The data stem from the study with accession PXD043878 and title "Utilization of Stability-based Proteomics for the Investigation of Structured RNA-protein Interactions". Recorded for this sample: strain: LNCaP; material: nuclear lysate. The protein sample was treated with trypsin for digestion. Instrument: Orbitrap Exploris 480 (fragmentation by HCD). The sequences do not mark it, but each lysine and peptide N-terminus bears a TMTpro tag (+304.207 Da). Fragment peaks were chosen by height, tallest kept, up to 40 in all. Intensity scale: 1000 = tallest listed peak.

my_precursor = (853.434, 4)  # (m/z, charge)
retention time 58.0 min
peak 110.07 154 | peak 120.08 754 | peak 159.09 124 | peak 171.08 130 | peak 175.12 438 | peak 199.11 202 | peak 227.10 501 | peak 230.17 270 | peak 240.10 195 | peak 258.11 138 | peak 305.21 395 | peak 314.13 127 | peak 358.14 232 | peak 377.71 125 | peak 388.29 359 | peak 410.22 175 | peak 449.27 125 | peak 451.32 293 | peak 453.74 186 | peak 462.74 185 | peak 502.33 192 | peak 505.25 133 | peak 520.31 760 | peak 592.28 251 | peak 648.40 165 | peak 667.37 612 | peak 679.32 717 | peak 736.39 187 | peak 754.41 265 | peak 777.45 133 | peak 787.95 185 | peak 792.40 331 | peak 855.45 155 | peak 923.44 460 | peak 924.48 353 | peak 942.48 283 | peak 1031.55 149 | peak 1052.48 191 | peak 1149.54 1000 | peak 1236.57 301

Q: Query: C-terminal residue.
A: That is arginine (R).

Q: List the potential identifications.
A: GSAFSTSISKQETELSPEMISSGSWR
P(correct): 99%

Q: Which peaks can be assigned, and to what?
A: 175.12 (y(1)), 505.25 (y(4)), 592.28 (y(5)), 679.32 (y(6)), 792.40 (y(7)), 923.44 (y(8)), 1052.48 (y(9)), 1149.54 (y(10)), 1236.57 (y(11)), 449.27 (b(2)), 520.31 (b(3)), 667.37 (b(4)), 754.41 (b(5)), 855.45 (b(6)), 942.48 (b(7)), 787.95 (b(10)^2+), 1031.55 (b(14)^2+), 736.39 (b(5)-18), 924.48 (b(7)-18), 199.11 (int(PE-28)), 227.10 (int(PE)), 240.10 (int(QE-18)), 258.11 (int(QE)), 314.13 (int(SPE)), 358.14 (int(PEM)), 648.40 (int(SKQ)), 777.45 (int(SKQE)), 120.08 (Imm-F), 159.09 (Imm-W), 305.21 (cleaved tag)

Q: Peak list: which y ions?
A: y1, y4, y5, y6, y7, y8, y9, y10 and y11.

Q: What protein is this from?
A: Phenylalanine--tRNA ligase alpha subunit (FARSA, Q9Y285), residues 178 to 203.

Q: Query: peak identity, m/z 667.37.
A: The signal at m/z 667.37 is annotated b(4): the first 4 residues (GSAF), charge 1+.

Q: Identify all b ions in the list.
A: b2, b3, b4, b5, b6, b7, b10 and b14.